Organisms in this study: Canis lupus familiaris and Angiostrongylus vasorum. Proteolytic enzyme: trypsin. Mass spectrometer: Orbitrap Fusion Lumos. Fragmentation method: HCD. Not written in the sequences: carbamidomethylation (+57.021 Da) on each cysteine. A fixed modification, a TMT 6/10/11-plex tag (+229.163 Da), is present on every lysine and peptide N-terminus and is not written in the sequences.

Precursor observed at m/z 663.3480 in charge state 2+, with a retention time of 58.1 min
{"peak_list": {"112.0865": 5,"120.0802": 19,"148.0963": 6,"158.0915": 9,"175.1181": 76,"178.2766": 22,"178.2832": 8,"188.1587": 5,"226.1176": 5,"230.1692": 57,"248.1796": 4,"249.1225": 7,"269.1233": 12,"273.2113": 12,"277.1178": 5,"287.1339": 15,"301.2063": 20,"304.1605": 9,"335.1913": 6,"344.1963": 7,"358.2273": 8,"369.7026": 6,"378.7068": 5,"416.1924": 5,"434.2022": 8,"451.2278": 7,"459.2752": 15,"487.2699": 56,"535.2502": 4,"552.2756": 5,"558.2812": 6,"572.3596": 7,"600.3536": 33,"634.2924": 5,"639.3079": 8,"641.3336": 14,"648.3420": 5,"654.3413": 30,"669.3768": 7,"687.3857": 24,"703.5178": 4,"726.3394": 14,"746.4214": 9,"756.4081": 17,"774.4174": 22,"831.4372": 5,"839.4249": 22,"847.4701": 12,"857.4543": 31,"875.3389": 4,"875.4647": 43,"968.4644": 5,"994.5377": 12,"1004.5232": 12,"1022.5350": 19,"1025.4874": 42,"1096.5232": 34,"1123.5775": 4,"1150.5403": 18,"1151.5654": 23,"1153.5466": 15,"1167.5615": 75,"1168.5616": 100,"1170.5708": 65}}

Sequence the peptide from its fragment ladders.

Given a precursor m/z of 663.3480 and a charge of 2+, the neutral mass equals 1324.681 Da.

Series: y; read from: C-terminus; start: water plus a proton (19.018):
y1 175.1181: +156.1003 = R
y2 304.1605: +129.0424 = E
y3 451.2278: +147.0673 = F
y4 552.2756: +101.0478 = T
y5 639.3079: +87.0323 = S
y6 726.3394: +87.0315 = S
y7 839.4249: +113.0855 = L/I
y8 968.4644: +129.0395 = E
y9 1025.4874: +57.0230 = G
MH+ minus the last y ion: 300.20 = A with the terminal +229.16

b ions, from the N-terminus, starting at a proton (1.007):
b1 301.2063: +300.1990 = A with the terminal +229.16
b2 358.2273: +57.0210 = G
b3 487.2699: +129.0426 = E
b4 600.3536: +113.0837 = L/I
b5 687.3857: +87.0321 = S
b6 774.4174: +87.0317 = S
b7 875.4647: +101.0473 = T
b8 1022.5350: +147.0703 = F
b9 1151.5654: +129.0304 = E
Gap from the last b ion to MH+ - H2O: 156.11 = R

Result: AGEISSTFER, 1324.683 Da (calculated). The steps do not tell L from I, so the letters chosen there are not shown by the ladders.

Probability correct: 99%
Peak annotations: 175.12 = y1, 230.17 = cleaved tag, 487.27 = b3, 875.46 = b7, 1025.49 = y9, 600.35 = b4, 857.45 = b7-H2O, 654.34 = precursor-H2O++, 687.39 = b5, 1151.57 = b9, 839.42 = y7, 774.42 = b6, 301.21 = b1, 120.08 = imm. F, 1022.54 = b8, 756.41 = b6-H2O, 287.13 = y2-NH3, 459.28 = a3, 726.34 = y6, 994.54 = a8, 1004.52 = b8-H2O, 847.47 = a7, 273.21 = a1, 304.16 = y2, 746.42 = a6, 158.09 = y1-NH3, 358.23 = b2, 639.31 = y5, 434.20 = y3-NH3, 572.36 = a4, 669.38 = b5-H2O, 249.12 = TF internal, 451.23 = y3, 277.12 = FE internal, 552.28 = y4, 112.09 = imm. R-NH3, 968.46 = y8, 1123.58 = a9, 535.25 = y4-NH3